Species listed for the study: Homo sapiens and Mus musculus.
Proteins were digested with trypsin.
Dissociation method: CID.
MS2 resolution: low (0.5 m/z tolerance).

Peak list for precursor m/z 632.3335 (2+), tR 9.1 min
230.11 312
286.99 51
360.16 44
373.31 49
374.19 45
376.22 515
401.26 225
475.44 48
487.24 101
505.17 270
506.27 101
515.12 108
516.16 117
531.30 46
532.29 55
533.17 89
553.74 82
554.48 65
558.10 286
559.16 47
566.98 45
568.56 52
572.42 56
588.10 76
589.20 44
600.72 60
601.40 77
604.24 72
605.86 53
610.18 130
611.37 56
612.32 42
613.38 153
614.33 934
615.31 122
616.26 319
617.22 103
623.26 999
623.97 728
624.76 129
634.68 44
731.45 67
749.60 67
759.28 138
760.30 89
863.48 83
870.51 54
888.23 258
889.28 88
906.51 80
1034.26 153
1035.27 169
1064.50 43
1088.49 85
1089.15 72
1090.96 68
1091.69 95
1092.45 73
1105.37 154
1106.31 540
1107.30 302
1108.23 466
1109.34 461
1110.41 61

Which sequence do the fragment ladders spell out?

Precursor neutral mass is 1262.652 Da (m/z 632.3335, charge state 2+).

Series: y; read from: C-terminus; start: water plus a proton (19.018):
y1 376.22: +357.20 = K(+229.16)
y2 505.17: +128.95 = E
y? 863.48: +358.31 = a gap (residues unknown)
From the end of the y ladder to the whole peptide (MH+): 400.18 = tentatively G + N, after taking off the terminal +229.16, order unknown

The b series goes from the N-terminus, and its starting value is a proton (1.007):
b1 286.99: +285.98 = G with the terminal +229.16
b2 401.26: +114.27 = N
b3 515.12: +113.86 = N
b5 759.28: +244.16 = tentatively D + E, or F + P, or L/I + M, or M(+15.99) + P, order unknown
b6 888.23: +128.95 = E
Last b ion to MH+ minus water: 357.42 = K(+229.16)

What the steps support is [TMT6plex]-GNN[244.16 Da]EK[TMT6plex]; they leave the rest open.

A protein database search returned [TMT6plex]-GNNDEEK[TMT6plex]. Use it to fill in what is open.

244.16 = DE (calculated 244.070)
Its calculated mass is 1262.651 Da, and the precursor gives 1262.652.

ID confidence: very high, 99%
Fragment annotation:
286.99	b1
373.31	a2
376.22	y1
401.26	b2
487.24	a3 or y2-H2O
505.17	y2
506.27	y2+i
515.12	b3
616.26	y3-H2O
617.22	y3-H2O+i
623.26	precursor-H2O²⁺
759.28	b5
863.48	y5
888.23	b6
889.28	b6+i